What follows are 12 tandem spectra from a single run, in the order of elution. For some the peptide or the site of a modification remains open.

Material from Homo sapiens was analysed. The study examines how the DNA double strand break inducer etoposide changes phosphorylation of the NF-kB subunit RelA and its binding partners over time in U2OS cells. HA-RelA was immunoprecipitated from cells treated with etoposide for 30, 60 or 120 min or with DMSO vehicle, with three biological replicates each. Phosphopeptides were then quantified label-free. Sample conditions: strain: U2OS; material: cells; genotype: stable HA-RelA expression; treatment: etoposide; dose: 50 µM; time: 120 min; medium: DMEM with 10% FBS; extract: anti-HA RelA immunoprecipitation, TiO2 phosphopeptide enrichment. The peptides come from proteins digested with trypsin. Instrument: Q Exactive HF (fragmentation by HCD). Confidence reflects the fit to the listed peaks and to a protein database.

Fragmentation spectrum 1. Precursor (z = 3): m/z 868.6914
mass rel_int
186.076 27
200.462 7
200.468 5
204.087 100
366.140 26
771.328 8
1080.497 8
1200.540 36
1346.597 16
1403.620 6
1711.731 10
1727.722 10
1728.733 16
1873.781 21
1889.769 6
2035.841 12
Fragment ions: -
Putative IDs: no peptide assigned
Neutral mass: 2603.052 Da

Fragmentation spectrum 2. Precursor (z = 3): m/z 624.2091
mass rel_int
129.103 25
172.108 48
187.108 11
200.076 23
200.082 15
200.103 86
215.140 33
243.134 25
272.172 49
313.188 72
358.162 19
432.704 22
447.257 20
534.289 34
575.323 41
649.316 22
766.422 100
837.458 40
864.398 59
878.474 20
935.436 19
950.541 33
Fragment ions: -
Putative IDs: unidentified
Neutral mass: 1869.605 Da

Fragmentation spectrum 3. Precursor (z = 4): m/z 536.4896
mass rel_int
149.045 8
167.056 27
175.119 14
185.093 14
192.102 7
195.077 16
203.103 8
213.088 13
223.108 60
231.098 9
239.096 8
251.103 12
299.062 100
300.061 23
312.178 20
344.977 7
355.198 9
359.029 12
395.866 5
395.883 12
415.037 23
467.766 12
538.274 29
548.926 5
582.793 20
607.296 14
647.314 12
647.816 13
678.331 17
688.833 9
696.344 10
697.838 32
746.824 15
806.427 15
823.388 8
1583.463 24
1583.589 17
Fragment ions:
m/z 175.119: y1
m/z 203.103: a2
m/z 213.088: b2-H2O
m/z 231.098: b2
m/z 312.178: y2
m/z 467.766: y8-H3PO4++
m/z 538.274: y4
m/z 582.793: y10-H3PO4++
m/z 607.296: y5-H3PO4
m/z 647.314: y11-H3PO4++
m/z 647.816: y11-H3PO4++ iso1
m/z 678.331: y6-H3PO4
m/z 697.838: y12-H3PO4++
m/z 746.824: y12++
m/z 806.427: y7-H3PO4
Putative IDs:
  ETGLSYTEDDKKAS(+79.97)PEHR, probability 0.99
Formula: C86H136N25O37P; Explained intensity: 37%; Protein's organism: Homo sapiens; Neutral mass: 2141.929 Da

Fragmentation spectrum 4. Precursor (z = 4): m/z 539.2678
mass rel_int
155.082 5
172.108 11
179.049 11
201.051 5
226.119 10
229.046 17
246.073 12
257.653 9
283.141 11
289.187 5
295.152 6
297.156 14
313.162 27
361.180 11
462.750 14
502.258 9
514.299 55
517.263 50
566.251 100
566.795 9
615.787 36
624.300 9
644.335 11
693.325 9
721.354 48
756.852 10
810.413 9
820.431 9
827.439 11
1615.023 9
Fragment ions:
m/z 155.082: internal-PG
m/z 226.119: internal-QP
m/z 257.653: y5++
m/z 283.141: internal-PGQ
m/z 289.187: y3
m/z 297.156: internal-PQA
m/z 313.162: b3-H3PO4
m/z 462.750: y9++
m/z 514.299: y5
m/z 517.263: b10-H3PO4++
m/z 566.251: b10++
m/z 566.795: b11-H3PO4++
m/z 615.787: b11++
m/z 756.852: b14++
m/z 810.413: y8-NH3
m/z 827.439: y8
Putative IDs:
  RSS(+79.97)PSARPPDVPGQQPQAAK, probability 0.65
  RS(+79.97)SPSARPPDVPGQQPQAAK, probability 0.15
Protein's organism: Homo sapiens; Neutral mass: 2153.042 Da

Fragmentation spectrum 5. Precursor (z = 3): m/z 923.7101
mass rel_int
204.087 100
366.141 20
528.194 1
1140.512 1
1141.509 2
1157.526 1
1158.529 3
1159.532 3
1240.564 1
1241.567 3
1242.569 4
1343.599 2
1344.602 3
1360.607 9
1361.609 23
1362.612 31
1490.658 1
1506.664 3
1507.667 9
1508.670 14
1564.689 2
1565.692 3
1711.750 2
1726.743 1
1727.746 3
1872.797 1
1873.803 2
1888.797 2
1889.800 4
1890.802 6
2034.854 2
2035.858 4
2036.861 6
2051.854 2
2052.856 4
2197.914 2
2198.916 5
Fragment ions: -
Putative IDs: unidentified
Neutral mass: 2768.108 Da

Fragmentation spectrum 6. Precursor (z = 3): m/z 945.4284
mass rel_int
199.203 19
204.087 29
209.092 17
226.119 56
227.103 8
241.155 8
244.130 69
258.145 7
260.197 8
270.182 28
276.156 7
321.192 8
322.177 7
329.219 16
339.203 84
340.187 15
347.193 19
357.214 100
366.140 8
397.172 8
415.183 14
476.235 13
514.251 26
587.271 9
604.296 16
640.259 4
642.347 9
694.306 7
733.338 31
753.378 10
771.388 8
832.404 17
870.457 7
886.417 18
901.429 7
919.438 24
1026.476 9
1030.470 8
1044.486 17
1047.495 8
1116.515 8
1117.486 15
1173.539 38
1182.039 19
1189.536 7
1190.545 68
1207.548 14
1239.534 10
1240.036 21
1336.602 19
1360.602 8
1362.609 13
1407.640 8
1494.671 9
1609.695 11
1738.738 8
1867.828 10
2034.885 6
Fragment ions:
m/z 226.119: b2-H2O
m/z 227.103: b2-NH3
m/z 244.130: b2
m/z 258.145: y2-H2O
m/z 276.156: y2
m/z 329.219: a3
m/z 339.203: b3-H2O
m/z 340.187: b3-NH3
m/z 347.193: y3
m/z 357.214: b3
m/z 415.183: internal-PSTE
m/z 476.235: y4
m/z 514.251: internal-PSTEV
m/z 587.271: y5-NH3
m/z 604.296: y5
m/z 642.347: b6
m/z 733.338: y6
m/z 753.378: b7-H2O
m/z 771.388: b7
m/z 832.404: y7
m/z 870.457: b8
m/z 901.429: y8-H2O
m/z 919.438: y8
m/z 1030.470: y9-NH3
m/z 1047.495: y9
m/z 1116.515: y10-H3PO4
m/z 1173.539: y11-H3PO4
m/z 1190.545: y22-H3PO4++
m/z 1239.534: y22++
m/z 1240.036: y22++ iso1
m/z 1336.602: y12-H3PO4
m/z 1407.640: y13-H3PO4
m/z 1494.671: y14-H3PO4
m/z 1609.695: y15-H3PO4
m/z 1738.738: y16-H3PO4
Putative IDs:
  DKLPSTEVKEDSAYGS(+79.97)QSVEQEAEK, probability 0.99
Formula: C115H185N30O51P; Explained intensity: 73%; Protein's organism: Homo sapiens; Neutral mass: 2833.263 Da

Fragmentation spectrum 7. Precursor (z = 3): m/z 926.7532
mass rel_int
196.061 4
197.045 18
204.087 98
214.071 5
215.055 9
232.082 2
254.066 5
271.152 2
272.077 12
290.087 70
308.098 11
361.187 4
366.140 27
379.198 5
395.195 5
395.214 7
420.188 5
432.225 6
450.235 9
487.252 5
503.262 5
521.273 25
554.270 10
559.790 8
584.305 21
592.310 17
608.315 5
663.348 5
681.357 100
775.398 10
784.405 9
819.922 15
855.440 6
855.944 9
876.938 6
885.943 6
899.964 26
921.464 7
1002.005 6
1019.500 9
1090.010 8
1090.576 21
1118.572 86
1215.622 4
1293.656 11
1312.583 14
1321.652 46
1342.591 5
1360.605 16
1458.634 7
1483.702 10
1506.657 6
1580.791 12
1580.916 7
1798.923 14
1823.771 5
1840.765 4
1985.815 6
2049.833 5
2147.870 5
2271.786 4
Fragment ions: -
Putative IDs: no confident match
Neutral mass: 2777.238 Da

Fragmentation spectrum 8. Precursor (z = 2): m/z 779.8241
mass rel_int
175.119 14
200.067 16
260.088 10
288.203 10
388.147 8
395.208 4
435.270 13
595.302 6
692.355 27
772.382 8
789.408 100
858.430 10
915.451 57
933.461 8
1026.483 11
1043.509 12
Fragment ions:
m/z 175.119: y1
m/z 260.088: internal-SGD
m/z 288.203: y2
m/z 388.147: internal-SGDQ
m/z 435.270: y3
m/z 595.302: y4
m/z 692.355: y5
m/z 772.382: y6-NH3
m/z 789.408: y6
m/z 858.430: y7-H3PO4
m/z 915.451: y8-H3PO4
m/z 1043.509: y9-H3PO4
Putative IDs:
  ASSGDQGS(+79.97)PPC(+57.02)FLR, probability 0.99
Formula: C61H96N19O25PS; Explained intensity: 88%; Protein's organism: Homo sapiens; Neutral mass: 1557.634 Da

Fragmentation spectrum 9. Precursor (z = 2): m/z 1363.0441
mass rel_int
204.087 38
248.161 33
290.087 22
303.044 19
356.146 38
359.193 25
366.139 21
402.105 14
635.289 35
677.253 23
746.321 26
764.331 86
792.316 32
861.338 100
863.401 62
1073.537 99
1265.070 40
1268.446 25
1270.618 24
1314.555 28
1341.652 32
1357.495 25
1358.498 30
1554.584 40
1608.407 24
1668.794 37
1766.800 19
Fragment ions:
m/z 248.161: y2
m/z 356.146: internal-PEE
m/z 359.193: y3-H2O
m/z 635.289: y5
m/z 746.321: y6-H2O
m/z 764.331: y6
m/z 792.316: b7
m/z 861.338: b8-H3PO4
m/z 863.401: y7
m/z 1073.537: y9
m/z 1268.446: b11-H2O
m/z 1270.618: y11-H3PO4
m/z 1341.652: y12-H3PO4
m/z 1357.495: b12
m/z 1358.498: b12 iso1
m/z 1554.584: b14-H3PO4
m/z 1668.794: y15-H3PO4
Putative IDs:
  (+42.01)-AAPEEHDS(+79.97)PTEAS(+79.97)QPIVEEEETK, probability 0.90
Formula: C107H167N27O52P2; Explained intensity: 75%; Protein's organism: Homo sapiens; Neutral mass: 2724.074 Da

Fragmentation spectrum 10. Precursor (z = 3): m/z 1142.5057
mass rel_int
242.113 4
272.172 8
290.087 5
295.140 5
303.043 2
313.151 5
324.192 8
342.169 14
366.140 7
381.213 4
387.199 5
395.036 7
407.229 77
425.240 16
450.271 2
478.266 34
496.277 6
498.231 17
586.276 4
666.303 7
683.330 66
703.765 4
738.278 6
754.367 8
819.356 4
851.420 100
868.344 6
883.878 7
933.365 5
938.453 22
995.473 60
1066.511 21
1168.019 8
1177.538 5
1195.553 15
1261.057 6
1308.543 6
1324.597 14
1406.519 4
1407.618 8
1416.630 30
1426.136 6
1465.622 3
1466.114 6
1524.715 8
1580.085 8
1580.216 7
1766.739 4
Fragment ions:
m/z 242.113: internal-PGS
m/z 272.172: y2
m/z 313.151: internal-APGS
m/z 324.192: b3
m/z 342.169: y6++
m/z 407.229: b4-H2O
m/z 425.240: b4
m/z 478.266: b5-H2O
m/z 496.277: b5
m/z 498.231: internal-PGSAGQ
m/z 586.276: y5
m/z 666.303: y6-NH3
m/z 683.330: y6
m/z 754.367: y7
m/z 851.420: y8
m/z 938.453: y9
m/z 995.473: y10
m/z 1066.511: y11
m/z 1168.019: y22-H3PO4++
m/z 1177.538: y12-H2O
m/z 1195.553: y12
m/z 1324.597: y13
m/z 1416.630: y28-H3PO4++
m/z 1465.622: y28++
m/z 1466.114: y28++ iso1
m/z 1524.715: y15
Putative IDs:
  (-17.03)-QVLTAPGSAGQPRS(+79.97)EDEDSLEEAGSPAPGPC(+57.02)PR, probability 0.65
  (-17.03)-QVLTAPGSAGQPRSEDEDS(+79.97)LEEAGSPAPGPC(+57.02)PR, probability 0.15
  (-17.03)-QVLTAPGS(+79.97)AGQPRSEDEDSLEEAGSPAPGPC(+57.02)PR, probability 0.10
Protein's organism: Homo sapiens; Neutral mass: 3424.495 Da

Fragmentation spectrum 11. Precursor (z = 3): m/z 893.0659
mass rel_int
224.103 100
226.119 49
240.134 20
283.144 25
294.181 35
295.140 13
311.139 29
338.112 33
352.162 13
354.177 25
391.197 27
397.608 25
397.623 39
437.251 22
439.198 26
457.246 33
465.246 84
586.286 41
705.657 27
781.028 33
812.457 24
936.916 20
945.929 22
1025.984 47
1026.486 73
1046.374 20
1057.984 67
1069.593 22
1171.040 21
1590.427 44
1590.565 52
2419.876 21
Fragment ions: -
Putative IDs: not identified
Neutral mass: 2676.176 Da

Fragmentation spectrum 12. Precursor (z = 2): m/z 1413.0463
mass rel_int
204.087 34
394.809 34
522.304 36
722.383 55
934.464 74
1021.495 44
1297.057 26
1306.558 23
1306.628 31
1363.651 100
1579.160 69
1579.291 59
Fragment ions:
m/z 522.304: y4
m/z 722.383: y6
m/z 934.464: y8
m/z 1021.495: y9
m/z 1306.628: y12
m/z 1363.651: y13
Putative IDs:
  QPNEGSS(+79.97)S(+79.97)QEEEGPSTSPDAESLFR, probability 0.35
  QPNEGS(+79.97)SS(+79.97)QEEEGPSTSPDAESLFR, probability 0.30
  QPNEGS(+79.97)S(+79.97)SQEEEGPSTSPDAESLFR, probability 0.25
Protein's organism: Homo sapiens; Neutral mass: 2824.078 Da